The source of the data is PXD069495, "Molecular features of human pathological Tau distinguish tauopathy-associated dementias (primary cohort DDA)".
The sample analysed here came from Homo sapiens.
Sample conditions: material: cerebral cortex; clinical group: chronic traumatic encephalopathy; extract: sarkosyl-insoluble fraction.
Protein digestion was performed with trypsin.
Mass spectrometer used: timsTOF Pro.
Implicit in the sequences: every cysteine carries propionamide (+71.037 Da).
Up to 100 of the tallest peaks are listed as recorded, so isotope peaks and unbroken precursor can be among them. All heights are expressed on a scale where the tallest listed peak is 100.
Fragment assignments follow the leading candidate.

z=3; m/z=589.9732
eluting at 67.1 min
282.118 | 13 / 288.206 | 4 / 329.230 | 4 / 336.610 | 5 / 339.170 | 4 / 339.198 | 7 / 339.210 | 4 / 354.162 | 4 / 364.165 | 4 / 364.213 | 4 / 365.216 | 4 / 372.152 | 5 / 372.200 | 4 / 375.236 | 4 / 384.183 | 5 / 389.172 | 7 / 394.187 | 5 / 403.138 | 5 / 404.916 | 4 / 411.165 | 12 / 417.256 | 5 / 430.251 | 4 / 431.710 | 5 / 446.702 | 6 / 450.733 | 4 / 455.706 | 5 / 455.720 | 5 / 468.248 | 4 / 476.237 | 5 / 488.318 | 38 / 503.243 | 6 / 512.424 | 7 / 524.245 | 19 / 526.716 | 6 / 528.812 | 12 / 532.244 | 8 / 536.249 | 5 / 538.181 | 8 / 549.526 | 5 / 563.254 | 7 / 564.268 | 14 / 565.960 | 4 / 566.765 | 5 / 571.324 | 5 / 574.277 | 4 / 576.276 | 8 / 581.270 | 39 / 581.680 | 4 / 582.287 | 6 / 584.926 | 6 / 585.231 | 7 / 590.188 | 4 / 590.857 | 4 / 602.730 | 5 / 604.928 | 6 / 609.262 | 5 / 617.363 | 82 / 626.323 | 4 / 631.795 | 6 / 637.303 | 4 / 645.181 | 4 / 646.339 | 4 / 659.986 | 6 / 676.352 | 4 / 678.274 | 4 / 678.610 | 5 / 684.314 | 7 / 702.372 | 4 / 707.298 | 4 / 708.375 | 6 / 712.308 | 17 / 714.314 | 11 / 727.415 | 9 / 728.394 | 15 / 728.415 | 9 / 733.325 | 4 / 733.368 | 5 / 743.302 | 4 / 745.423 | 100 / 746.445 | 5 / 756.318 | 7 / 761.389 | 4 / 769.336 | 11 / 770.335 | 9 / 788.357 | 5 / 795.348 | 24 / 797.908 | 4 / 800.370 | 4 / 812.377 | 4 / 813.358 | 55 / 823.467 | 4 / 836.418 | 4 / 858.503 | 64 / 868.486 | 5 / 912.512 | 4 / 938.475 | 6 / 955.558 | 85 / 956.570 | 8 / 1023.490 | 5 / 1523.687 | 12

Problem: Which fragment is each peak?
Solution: 288.21 is y2 +LR, 375.24 is y3 +S, 488.32 is y4 +L, 617.36 is y5 +E, 745.42 is y6 +Q, 858.50 is y7 +L, 955.56 is y8 +P, 528.81 is y9²⁺ +T, 282.12 is b3 +SGH, 411.17 is b4 +E, 524.25 is b5 +L, 581.27 is b6 +G, 712.31 is b7 +M, 813.36 is b8 +T, 455.71 is b9²⁺ +P, 1023.49 is b10 +L, 576.28 is b11²⁺ +Q, 727.42 is y6-H2O, 728.39 is y6-NH3, 364.21 is y6-H2O²⁺, 563.25 is b6-H2O, 795.35 is b8-H2O, 446.70 is b9-H2O²⁺, 503.24 is b10-H2O²⁺, 631.80 is b12-H2O²⁺, 684.31 is a7, 468.25 is internal-PLQE

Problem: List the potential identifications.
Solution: SGHELGMTPLQELSLR (0.99)